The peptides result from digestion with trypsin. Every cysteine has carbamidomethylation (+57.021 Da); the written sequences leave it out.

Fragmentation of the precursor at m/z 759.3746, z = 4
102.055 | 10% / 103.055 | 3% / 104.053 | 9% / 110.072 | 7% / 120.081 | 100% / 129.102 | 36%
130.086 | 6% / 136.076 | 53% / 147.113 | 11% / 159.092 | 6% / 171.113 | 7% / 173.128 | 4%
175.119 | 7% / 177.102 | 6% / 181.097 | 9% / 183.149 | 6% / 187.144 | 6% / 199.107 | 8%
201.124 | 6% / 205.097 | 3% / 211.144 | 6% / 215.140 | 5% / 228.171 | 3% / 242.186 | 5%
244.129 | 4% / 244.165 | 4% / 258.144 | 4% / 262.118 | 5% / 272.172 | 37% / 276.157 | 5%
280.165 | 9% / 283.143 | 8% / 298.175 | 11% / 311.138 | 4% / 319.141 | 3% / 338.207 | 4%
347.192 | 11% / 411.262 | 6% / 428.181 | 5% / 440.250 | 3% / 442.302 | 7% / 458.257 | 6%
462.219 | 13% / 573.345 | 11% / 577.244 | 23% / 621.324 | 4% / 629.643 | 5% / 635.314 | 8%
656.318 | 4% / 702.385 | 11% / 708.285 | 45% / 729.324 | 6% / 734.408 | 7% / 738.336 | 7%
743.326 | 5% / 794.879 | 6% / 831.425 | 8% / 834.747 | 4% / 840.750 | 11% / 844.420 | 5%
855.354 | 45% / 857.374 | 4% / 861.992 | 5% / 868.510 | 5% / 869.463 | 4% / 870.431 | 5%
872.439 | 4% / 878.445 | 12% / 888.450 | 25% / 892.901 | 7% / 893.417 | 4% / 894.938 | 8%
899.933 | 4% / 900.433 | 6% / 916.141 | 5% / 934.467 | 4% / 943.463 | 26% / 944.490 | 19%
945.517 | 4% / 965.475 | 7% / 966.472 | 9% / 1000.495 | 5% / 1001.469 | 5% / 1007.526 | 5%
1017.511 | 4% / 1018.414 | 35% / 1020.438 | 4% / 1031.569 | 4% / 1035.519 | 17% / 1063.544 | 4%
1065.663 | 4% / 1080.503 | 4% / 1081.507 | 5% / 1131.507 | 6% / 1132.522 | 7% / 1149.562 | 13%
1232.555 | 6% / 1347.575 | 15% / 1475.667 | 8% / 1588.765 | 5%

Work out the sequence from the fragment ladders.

Given a precursor m/z of 759.3746 and a charge of 4+, the neutral mass equals 3033.469 Da.

y series, read from the C-terminus, beginning at water plus a proton (19.018):
y1 147.113: +128.095 = K
y2 276.157: +129.044 = E
y3 347.192: +71.035 = A
y4 462.219: +115.027 = D
y5 577.244: +115.025 = D
y6 708.285: +131.041 = M
y7 855.354: +147.069 = F
y8 1018.414: +163.060 = Y
y9 1131.507: +113.093 = L/I
y10 1232.555: +101.048 = T
y11 1347.575: +115.020 = D
y12 1475.667: +128.092 = K
y13 1588.765: +113.098 = L/I
Remaining mass between the last y ion and MH+: 1445.71 = residues not identified by this step

b series, reading in from the N-terminus, initial value a proton (1.007):
b2 228.171: +227.164 = perhaps K + V (order unknown)
b4 442.302: +214.131 = perhaps L/I + T (order unknown)
b5 573.345: +131.043 = M
b6 702.385: +129.040 = E
b7 831.425: +129.040 = E
b8 888.450: +57.025 = G
b9 1035.519: +147.069 = F
b10 1149.562: +114.043 = N

The complement of y 1588.765 lies 297.16 from b 1149.562: residues not identified by this step

Combined: [227.164][214.131]MEEGFN[297.16]LKDTLYFMDDAEK. These steps give only the mass of each gap. Mass does not tell L from I, so L stands for either.

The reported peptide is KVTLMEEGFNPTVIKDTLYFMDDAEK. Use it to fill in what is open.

KV weighs 227.163, for the gap of 227.164.
TL weighs 214.132, for the gap of 214.131.
PTV weighs 297.169, for the gap of 297.16.
Peptide mass: 3033.472 Da (calculated).

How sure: high, 99%
Peak assignments:
m/z 102.055: Imm-E
m/z 104.053: Imm-M
m/z 120.081: Imm-F
m/z 129.102: y1-H2O
m/z 130.086: y1-NH3
m/z 136.076: Imm-Y
m/z 147.113: y1
m/z 171.113: internal PT-CO
m/z 173.128: internal VT-CO
m/z 177.102: internal GF-CO
m/z 181.097: internal PT-H2O
m/z 187.144: internal TL-CO
m/z 199.107: internal PT
m/z 201.124: internal VT
m/z 205.097: internal GF
m/z 211.144: b2-NH3
m/z 215.140: internal TL
m/z 228.171: b2
m/z 242.186: internal IK
m/z 244.129: internal KD
m/z 258.144: y2-H2O
m/z 262.118: internal FN
m/z 276.157: y2
m/z 280.165: internal PTV-H2O
m/z 283.143: internal YF-CO
m/z 298.175: internal PTV
m/z 311.138: internal YF
m/z 319.141: internal GFN
m/z 347.192: y3
m/z 411.262: internal PTVI
m/z 428.181: y7++
m/z 442.302: b4
m/z 462.219: y4
m/z 573.345: b5
m/z 577.244: y5
m/z 702.385: b6
m/z 708.285: y6
m/z 729.324: y12-H2O++
m/z 738.336: y12++
m/z 794.879: y13++
m/z 831.425: b7
m/z 844.420: y14++
m/z 855.354: y7
m/z 870.431: b8-H2O
m/z 888.450: b8
m/z 894.938: y15++
m/z 934.467: y16-H2O++
m/z 943.463: y16++
m/z 1000.495: y17++
m/z 1007.526: a9
m/z 1017.511: b9-H2O
m/z 1018.414: y8
m/z 1035.519: b9
m/z 1131.507: y9
m/z 1132.522: b10-NH3
m/z 1149.562: b10
m/z 1232.555: y10
m/z 1347.575: y11
m/z 1475.667: y12
m/z 1588.765: y13